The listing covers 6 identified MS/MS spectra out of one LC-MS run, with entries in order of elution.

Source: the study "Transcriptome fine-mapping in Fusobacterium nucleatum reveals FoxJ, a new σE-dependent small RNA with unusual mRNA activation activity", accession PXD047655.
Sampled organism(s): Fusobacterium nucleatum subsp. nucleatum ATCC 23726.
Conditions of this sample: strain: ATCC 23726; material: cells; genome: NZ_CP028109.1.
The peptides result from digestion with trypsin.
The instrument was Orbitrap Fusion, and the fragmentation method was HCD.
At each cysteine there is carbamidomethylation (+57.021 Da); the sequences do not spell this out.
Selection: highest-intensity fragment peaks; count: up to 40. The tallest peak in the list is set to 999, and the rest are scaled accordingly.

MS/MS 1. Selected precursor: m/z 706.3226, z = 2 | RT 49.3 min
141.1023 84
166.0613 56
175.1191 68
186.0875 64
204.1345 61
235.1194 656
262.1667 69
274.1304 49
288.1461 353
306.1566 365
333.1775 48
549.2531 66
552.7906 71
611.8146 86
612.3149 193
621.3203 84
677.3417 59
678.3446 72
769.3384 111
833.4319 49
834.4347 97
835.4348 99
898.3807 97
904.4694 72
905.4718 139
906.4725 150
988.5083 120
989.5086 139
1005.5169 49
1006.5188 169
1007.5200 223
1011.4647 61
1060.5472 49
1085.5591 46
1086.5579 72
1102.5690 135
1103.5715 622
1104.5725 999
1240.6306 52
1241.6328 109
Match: ANNTLEGYSEEGK (confidence 90%)
Chemical formula: C58H90N16O25; Source protein: MORN repeat protein (HMPREF0397_1393, D5RDV8); Residues whose order the peaks leave open: A1-N2, N3-T4, G7-Y8, S9-E10, G12-K13
Fragment assignments: 186.0875 b2 | 204.1345 y2 | 333.1775 y3 | 549.2531 y5 | 769.3384 y7 | 898.3807 y8 | 1011.4647 y9

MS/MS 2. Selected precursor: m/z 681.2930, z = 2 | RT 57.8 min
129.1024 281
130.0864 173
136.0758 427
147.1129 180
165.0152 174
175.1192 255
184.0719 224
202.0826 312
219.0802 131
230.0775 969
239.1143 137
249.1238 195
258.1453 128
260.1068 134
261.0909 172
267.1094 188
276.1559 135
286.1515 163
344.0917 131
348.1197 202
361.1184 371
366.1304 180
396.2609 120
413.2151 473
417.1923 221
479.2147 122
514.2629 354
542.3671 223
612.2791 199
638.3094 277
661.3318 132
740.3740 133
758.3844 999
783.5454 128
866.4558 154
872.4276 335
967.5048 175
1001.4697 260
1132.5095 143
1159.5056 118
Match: NDMENPFTHEK (confidence 99%)
Chemical formula: C57H84N16O21S; Source protein: von Willebrand factor type A domain protein (HMPREF0397_0220, D5RAI5); Residues whose order the peaks leave open: N1-D2
Fragment assignments: 129.1024 y1-H2O | 130.0864 y1-NH3 | 147.1129 y1 | 202.0826 a2 | 230.0775 b2 | 239.1143 int(TH) | 249.1238 int(FT) | 258.1453 y2-H2O | 261.0909 int(ME) | 267.1094 int(HE) | 276.1559 y2 | 344.0917 b3-NH3 | 361.1184 b3 | 413.2151 y3 | 514.2629 y4 | 612.2791 int(PFTHE) | 661.3318 y5 | 740.3740 y6-H2O | 758.3844 y6 | 872.4276 y7 | 1001.4697 y8 | 1132.5095 y9

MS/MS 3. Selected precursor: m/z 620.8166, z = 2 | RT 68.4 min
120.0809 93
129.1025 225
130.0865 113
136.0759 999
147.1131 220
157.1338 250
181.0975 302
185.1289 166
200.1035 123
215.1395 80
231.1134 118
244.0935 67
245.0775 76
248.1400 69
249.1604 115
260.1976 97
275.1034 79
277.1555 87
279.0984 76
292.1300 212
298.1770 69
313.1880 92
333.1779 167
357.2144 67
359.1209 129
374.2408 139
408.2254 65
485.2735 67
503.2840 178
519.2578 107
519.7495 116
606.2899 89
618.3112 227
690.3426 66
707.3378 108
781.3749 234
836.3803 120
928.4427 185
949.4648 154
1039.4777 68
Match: IAQFYDENLK (confidence 99%)
Chemical formula: C57H85N13O18; Source protein: UDP-4-keto-6-deoxy-N-acetylglucosamine 4-aminotransferase (pseC, D5RFF7); Residues whose order the peaks leave open: I1-A2
Fragment assignments: 120.0809 imm(F) | 129.1025 y1-H2O | 130.0865 y1-NH3 | 136.0759 imm(Y) | 147.1131 y1 | 157.1338 a2 | 185.1289 b2 | 200.1035 int(AQ) | 244.0935 int(EN) | 245.0775 int(DE) | 260.1976 y2 | 279.0984 int(YD) | 313.1880 b3 | 357.2144 y3-NH3 | 359.1209 int(DEN) | 374.2408 y3 | 485.2735 y4-H2O | 503.2840 y4 | 519.7495 y8-H2O 2+ | 606.2899 b5-NH3 | 618.3112 y5 | 781.3749 y6 | 928.4427 y7 | 1039.4777 y8-NH3
Further peaks fit a co-eluting peptide: YQIETSWGEK (2+, m/z 620.80): 292.1300 b2 | 333.1779 y3 | 519.2578 y4 | 707.3378 y6 | 836.3803 y7 | 949.4648 y8

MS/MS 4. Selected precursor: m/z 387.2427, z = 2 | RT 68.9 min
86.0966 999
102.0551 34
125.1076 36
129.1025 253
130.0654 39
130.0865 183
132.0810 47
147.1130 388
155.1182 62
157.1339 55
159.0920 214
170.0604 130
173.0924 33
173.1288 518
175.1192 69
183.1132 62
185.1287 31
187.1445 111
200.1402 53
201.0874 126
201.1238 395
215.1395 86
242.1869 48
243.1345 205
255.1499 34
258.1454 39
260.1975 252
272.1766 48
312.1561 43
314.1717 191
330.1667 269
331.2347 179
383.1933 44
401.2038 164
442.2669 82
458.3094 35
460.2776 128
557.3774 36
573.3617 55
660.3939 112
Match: LSIEALK (confidence 98%)
Chemical formula: C35H64N8O11; Source protein: Serine-type D-Ala-D-Ala carboxypeptidase (dac, D5RE18); Residues whose order the peaks leave open: none
Fragment assignments: 86.0966 imm(L/I) | 102.0551 imm(E) | 129.1025 y1-H2O | 130.0865 y1-NH3 | 147.1130 y1 | 157.1339 int(AL-CO) | 173.0924 int(EA-CO) | 173.1288 a2 | 183.1132 b2-H2O | 185.1287 int(AL) | 201.0874 int(EA) | 201.1238 b2 | 215.1395 int(IE-CO) | 242.1869 y2-H2O | 243.1345 int(IE) | 260.1975 y2 | 312.1561 int(SIE-H2O) | 314.1717 int(IEA) | 330.1667 int(SIE) | 331.2347 y3 | 401.2038 int(SIEA) | 442.2669 y4-H2O | 460.2776 y4 | 573.3617 y5 | 660.3939 y6

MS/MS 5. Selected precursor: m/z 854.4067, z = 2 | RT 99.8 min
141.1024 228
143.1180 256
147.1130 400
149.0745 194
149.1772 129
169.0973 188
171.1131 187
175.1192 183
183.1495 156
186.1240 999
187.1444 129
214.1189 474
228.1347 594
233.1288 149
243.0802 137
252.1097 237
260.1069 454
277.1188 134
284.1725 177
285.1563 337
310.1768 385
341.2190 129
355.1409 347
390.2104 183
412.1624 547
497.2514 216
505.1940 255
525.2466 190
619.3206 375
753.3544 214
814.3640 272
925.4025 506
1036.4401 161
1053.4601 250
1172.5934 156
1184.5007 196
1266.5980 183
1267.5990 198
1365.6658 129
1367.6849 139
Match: MQFEFQIEELEHK (confidence 90%)
Chemical formula: C77H114N18O24S; Source protein: Acetyl-coenzyme A carboxylase carboxyl transferase subunit alpha (accA, Q8RG99); Residues whose order the peaks leave open: M1-Q2, F3-E4, F5-E8, E9-E11
Fragment assignments: 147.1130 y1 | 243.0802 b2-NH3 | 260.1069 b2 | 284.1725 y2 | 1036.4401 b8-NH3 | 1053.4601 b8 | 1172.5934 y9

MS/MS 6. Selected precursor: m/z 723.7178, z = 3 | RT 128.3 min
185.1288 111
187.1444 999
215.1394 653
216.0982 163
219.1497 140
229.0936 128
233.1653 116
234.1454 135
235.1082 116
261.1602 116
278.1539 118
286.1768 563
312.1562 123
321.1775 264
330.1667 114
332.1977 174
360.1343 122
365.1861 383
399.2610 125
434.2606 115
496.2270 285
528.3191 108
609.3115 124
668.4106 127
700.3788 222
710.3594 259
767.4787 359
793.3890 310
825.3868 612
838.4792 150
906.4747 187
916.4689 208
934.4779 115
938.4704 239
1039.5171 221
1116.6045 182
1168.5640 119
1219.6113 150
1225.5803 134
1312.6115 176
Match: KLINAAGVYADFINNMLSSK (confidence 90%)
Chemical formula: C97H157N25O29S; Source protein: FAD dependent oxidoreductase (glpO, D5RC44); Residues whose order the peaks leave open: K1-G7, Y9-A10, N14-M16, S19-K20
Fragment assignments: 234.1454 y2 | 321.1775 y3 | 360.1343 int(NNM) | 434.2606 y4 | 668.4106 b7 | 767.4787 b8 | 793.3890 y7 | 906.4747 y8 | 916.4689 b17-NH3 2+ | 1116.6045 b11 | 1168.5640 y10